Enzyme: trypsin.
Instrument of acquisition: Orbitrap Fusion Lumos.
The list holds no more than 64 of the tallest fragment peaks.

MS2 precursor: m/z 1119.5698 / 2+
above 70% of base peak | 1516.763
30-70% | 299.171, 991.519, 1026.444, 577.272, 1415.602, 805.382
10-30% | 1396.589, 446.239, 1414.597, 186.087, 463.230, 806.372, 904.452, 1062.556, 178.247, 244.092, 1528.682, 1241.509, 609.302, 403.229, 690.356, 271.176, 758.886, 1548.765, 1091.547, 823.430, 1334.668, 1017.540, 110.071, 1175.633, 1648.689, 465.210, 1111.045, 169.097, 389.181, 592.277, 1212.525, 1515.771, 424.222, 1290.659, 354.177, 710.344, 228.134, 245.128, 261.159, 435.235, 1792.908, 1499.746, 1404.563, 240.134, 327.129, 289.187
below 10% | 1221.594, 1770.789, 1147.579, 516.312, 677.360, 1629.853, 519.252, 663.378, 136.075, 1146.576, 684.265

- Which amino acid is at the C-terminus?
  K, that is, lysine.

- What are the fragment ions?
  1516.763 [y14], 299.171 [b3], 991.519 [y9], 446.239 [b4], 186.087 [b2], 1062.556 [y10], 609.302 [b5], 271.176 [a3], 758.886 [y14++], 823.430 [y7], 1175.633 [y11], 592.277 [b5-NH3], 424.222 [int. LFY], 1290.659 [y12], 1792.908 [y16], 1499.746 [y14-NH3], 240.134 [int. APA], 1629.853 [y15], 136.075 [immonium Y]

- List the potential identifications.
    NALFYLPEN(deam)LAPAKDNFATK (confidence 99%)

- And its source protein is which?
  Uncharacterized protein (CUC04_06410, A0A2G9IH31), residues 869 to 888 (shared; other genes: 11).